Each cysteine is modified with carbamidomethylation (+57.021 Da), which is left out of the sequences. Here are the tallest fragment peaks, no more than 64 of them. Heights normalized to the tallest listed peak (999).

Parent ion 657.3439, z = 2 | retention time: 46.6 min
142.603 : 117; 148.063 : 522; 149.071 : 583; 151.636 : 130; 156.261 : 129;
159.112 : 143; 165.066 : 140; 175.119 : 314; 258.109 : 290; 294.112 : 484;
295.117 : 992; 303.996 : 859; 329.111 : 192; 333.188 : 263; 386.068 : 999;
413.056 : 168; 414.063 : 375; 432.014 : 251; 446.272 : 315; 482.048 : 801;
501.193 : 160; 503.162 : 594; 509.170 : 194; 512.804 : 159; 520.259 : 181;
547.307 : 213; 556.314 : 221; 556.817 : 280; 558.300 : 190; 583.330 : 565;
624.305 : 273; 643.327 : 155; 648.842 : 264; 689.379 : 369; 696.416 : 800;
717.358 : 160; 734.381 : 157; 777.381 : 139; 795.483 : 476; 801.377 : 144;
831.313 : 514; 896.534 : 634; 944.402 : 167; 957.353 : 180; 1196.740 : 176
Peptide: DSSGATVLHLASR
Confidence: very high
Modified residues: none
Explained intensity: 30%
Backbone bonds with an ion: 9 of 12
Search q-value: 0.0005
Measured neutral mass: 1312.673 Da
Fragment ions:
175.119: y1
333.188: y3
446.272: y4
583.330: y5
696.416: y6
795.483: y7
896.534: y8
512.804: y10++
556.314: y11++
547.307: y11-H2O++
329.111: b4-H2O
501.193: b6-H2O
556.817: y11++ isotope

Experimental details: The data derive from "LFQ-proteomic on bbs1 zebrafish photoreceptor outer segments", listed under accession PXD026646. The sample was sourced from Danio rerio. Sample conditions: material: photoreceptor outer segments (retina); genotype: bbs1 knockout; time: adult, 5 months; extract: sucrose gradient enriched outer segments. Digested with trypsin. Fragmentation was carried out by HCD, with Q Exactive HF as the instrument.